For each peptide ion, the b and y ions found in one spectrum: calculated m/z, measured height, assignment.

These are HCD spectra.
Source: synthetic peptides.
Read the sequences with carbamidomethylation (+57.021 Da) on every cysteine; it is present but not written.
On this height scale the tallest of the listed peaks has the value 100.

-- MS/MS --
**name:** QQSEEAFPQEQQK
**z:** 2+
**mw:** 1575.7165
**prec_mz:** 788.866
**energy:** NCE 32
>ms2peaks
147.113;3 "y1"|257.124;12 "b2"|275.171;4 "y2"|
344.156;2 "b3"|379.196;2 "y6²⁺"|403.230;6 "y3"|
452.730;1 "y7²⁺"|473.199;1 "b4"|532.273;11 "y4"|
602.242;1 "b5"|660.331;3 "y5"|673.279;1 "b6"|
757.384;100 "y6"|820.347;1 "b7"|904.452;24 "y7"|
975.489;14 "y8"|1104.532;8 "y9"|1174.501;1 "b10"|
1233.575;3 "y10"|1320.607;12 "y11"|1430.618;1 "b12"

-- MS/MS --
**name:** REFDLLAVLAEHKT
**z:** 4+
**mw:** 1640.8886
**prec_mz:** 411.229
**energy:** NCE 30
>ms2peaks
120.066;2 "y1"|248.160;6 "y2"|286.151;9 "b2"|
349.695;14 "y6²⁺"|385.219;14 "y3"|399.229;11 "y7²⁺"|
423.229;3 "b7²⁺"|433.219;14 "b3"|434.748;15 "y8²⁺"|
491.290;4 "y9²⁺"|514.262;5 "y4"|548.246;100 "b4"|
585.299;22 "y5"|661.330;46 "b5"|698.383;32 "y6"|
774.414;4 "b6"|797.452;5 "y7"|868.489;5 "y8"

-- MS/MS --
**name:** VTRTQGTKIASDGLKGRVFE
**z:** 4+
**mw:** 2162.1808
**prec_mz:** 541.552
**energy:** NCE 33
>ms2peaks
148.060;40 "y1"|201.123;6 "b2"|293.669;2 "b5²⁺"|
295.129;7 "y2"|357.224;5 "b3"|368.211;35 "y6²⁺"|
394.197;2 "y3"|424.753;4 "y7²⁺"|431.238;2 "y12³⁺"|
436.751;7 "b8²⁺"|439.237;3 "b13³⁺"|453.264;89 "y8²⁺"|
458.272;5 "b4"|473.937;8 "y13³⁺"|493.293;27 "b9²⁺"|
507.619;3 "y14³⁺"|510.777;8 "y9²⁺"|526.626;3 "y15³⁺"|
528.812;10 "b10²⁺"|550.298;5 "y4"|554.293;21 "y10²⁺"|
572.328;7 "b11²⁺"|586.331;16 "b5"|589.812;78 "y11²⁺"|
590.671;6 "b17³⁺"|602.995;11 "y17³⁺"|607.320;100 "y5"|
629.841;43 "b12²⁺"|643.352;19 "b6"|646.354;80 "y12²⁺"|
655.029;7 "y18³⁺"|658.352;22 "b13²⁺"|672.716;5 "b19³⁺"|
688.711;40 "y19³⁺"|710.401;23 "y13²⁺"|714.894;5 "b14²⁺"|
735.415;59 "y6"|744.400;37 "b7"|760.925;5 "y14²⁺"|
789.436;5 "y15²⁺"|848.499;4 "y7"|872.495;16 "b8"|
905.520;10 "y8"|1020.547;5 "y9"|1107.579;7 "y10"|
1178.616;6 "y11"

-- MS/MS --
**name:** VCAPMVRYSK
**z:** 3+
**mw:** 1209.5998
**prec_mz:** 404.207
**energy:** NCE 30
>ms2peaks
147.113;12 "y1"|199.108;1 "y3²⁺"|234.145;2 "y2"|
260.106;10 "b2"|331.143;1 "b3"|392.213;4 "y6²⁺"|
397.208;2 "y3"|440.739;100 "y7²⁺"|476.258;24 "y8²⁺"|
553.309;6 "y4"|556.273;8 "y9²⁺"|652.378;17 "y5"|
783.418;29 "y6"|880.471;67 "y7"|951.508;2 "y8"

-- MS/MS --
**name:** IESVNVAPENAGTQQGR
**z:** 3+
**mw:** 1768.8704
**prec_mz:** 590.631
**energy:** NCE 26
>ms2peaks
488.258;40 "y4"|529.255;100 "y10²⁺"|543.277;27 "b5"|
564.773;22 "y11²⁺"|589.305;36 "y5"|642.346;24 "b6"|
646.327;76 "y6"|713.383;35 "b7"|717.364;26 "y7"|
831.407;21 "y8"|1053.521;18 "b10"|1057.502;39 "y10"

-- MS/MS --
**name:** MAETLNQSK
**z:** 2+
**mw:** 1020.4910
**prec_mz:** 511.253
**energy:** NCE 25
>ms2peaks
147.113;3 "y1"|203.085;66 "b2"|234.145;8 "y2"|
295.169;1 "y5²⁺"|332.127;21 "b3"|345.693;1 "y6²⁺"|
362.203;5 "y3"|410.214;5 "y7²⁺"|433.175;8 "b4"|
445.733;4 "y8²⁺"|476.246;25 "y4"|546.259;3 "b5"|
589.330;23 "y5"|660.302;1 "b6"|690.378;57 "y6"|
788.361;1 "b7"|819.421;100 "y7"|875.393;1 "b8"|
890.458;59 "y8"

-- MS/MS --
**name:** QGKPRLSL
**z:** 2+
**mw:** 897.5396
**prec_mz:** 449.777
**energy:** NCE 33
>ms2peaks
132.102;7 "y1"|186.087;1 "b2"|219.134;7 "y2"|
293.190;1 "y5²⁺"|340.714;1 "b6²⁺"|357.237;3 "y6²⁺"|
384.230;30 "b7²⁺"|385.748;2 "y7²⁺"|488.319;8 "y4"|
585.372;100 "y5"|713.467;14 "y6"|767.452;1 "b7"|
770.488;14 "y7"

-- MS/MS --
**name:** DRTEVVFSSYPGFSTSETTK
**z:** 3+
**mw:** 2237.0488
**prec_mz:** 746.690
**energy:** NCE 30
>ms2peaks
147.113;33 "y1"|424.219;13 "b7²⁺"|527.756;80 "y10²⁺"|
565.283;10 "y5"|601.294;23 "b5"|609.288;8 "y11²⁺"|
666.330;11 "y6"|700.362;57 "b6"|753.362;28 "y7"|
847.431;18 "b7"|900.431;22 "y8"|957.452;34 "y9"|
983.968;13 "y18²⁺"|1021.495;39 "b9"|1054.505;100 "y10"|
1184.558;31 "b10"

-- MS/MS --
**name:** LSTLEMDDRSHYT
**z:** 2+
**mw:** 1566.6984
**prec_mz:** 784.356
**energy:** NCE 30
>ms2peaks
120.066;3 "y1"|201.123;23 "b2"|283.129;39 "y2"|
302.171;25 "b3"|415.255;7 "b4"|420.188;10 "y3"|
507.220;11 "y4"|544.298;11 "b5"|577.233;12 "y9²⁺"|
633.775;25 "y10²⁺"|643.296;100 "b11²⁺"|663.321;30 "y5"|
684.298;46 "y11²⁺"|724.827;59 "b12²⁺"|727.814;60 "y12²⁺"|
778.348;49 "y6"|893.375;52 "y7"|1024.415;97 "y8"|
1061.493;7 "b9"|1148.525;26 "b10"|1153.458;98 "y9"|
1266.542;34 "y10"|1285.584;34 "b11"|1367.590;22 "y11"|
1454.622;12 "y12"

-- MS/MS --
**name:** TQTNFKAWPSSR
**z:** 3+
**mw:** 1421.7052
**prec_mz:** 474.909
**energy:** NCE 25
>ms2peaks
175.119;1 "y1"|223.622;14 "y4²⁺"|230.114;23 "b2"|
262.151;1 "y2"|316.661;2 "y5²⁺"|331.161;1 "b3"|
349.183;5 "y3"|352.180;1 "y6²⁺"|360.687;1 "b6²⁺"|
396.206;1 "b7²⁺"|416.227;3 "y7²⁺"|445.204;1 "b4"|
446.236;54 "y4"|489.246;3 "b8²⁺"|489.761;6 "y8²⁺"|
537.772;1 "b9²⁺"|546.783;11 "y9²⁺"|592.273;2 "b5"|
597.307;100 "y10²⁺"|632.315;11 "y5"|661.336;6 "y11²⁺"|
703.352;15 "y6"|720.367;2 "b6"|791.405;5 "b7"|
831.447;3 "y7"|977.484;1 "b8"|978.516;2 "y8"|
1092.558;1 "y9"

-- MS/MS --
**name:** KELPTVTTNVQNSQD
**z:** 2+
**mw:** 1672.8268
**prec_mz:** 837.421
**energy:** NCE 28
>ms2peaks
258.145;8 "b2"|262.103;41 "y2"|349.135;29 "y3"|
371.229;72 "b3"|463.178;23 "y4"|468.282;3 "b4"|
492.772;3 "b9²⁺"|542.306;7 "b10²⁺"|569.329;16 "b5"|
591.237;34 "y5"|606.335;7 "b11²⁺"|663.357;14 "b12²⁺"|
668.398;100 "b6"|690.305;11 "y6"|706.873;22 "b13²⁺"|
769.445;37 "b7"|770.902;7 "b14²⁺"|804.348;8 "y7"|
870.493;18 "b8"|905.396;9 "y8"|984.536;23 "b9"|
1006.444;20 "y9"|1083.604;50 "b10"|1211.663;41 "b11"|
1303.612;11 "y12"|1325.706;13 "b12"|1412.738;9 "b13"